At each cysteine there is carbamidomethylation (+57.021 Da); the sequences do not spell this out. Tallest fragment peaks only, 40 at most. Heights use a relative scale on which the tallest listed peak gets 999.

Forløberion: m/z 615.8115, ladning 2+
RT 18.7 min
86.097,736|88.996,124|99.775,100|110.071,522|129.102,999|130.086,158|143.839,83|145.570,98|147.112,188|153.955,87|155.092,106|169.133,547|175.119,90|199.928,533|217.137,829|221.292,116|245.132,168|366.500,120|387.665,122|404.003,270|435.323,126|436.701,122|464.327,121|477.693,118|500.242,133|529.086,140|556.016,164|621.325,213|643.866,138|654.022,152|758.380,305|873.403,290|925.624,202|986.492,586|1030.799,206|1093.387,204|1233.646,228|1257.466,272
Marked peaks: 147.112 (y1 +K), 621.325 (y6), 758.380 (y7 +H), 873.403 (y8 +D), 986.492 (y9 +L), 245.132 (b2 +IM), 129.102 (y1-18), 130.086 (y1-17), 217.137 (a2), 86.097 (L/I immonium), 110.071 (H immonium)
Candidates:
1. IMLDHDSSGKK [99%]
Calculated mass: 1229.6074 Da
Precursor mass error: +0.8 ppm
Explained intensity: 51%
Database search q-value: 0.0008
From protein: 40S ribosomal protein S3 (C4Q4Q6)
Protein's organism: Schistosoma mansoni
Stretches of unproven order: I1-M2, D6-K10

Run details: Origin (species): Schistosoma mansoni. Sample details: material: esophageal fragment; time: adult, 45 days after mouse infection. Digested with trypsin.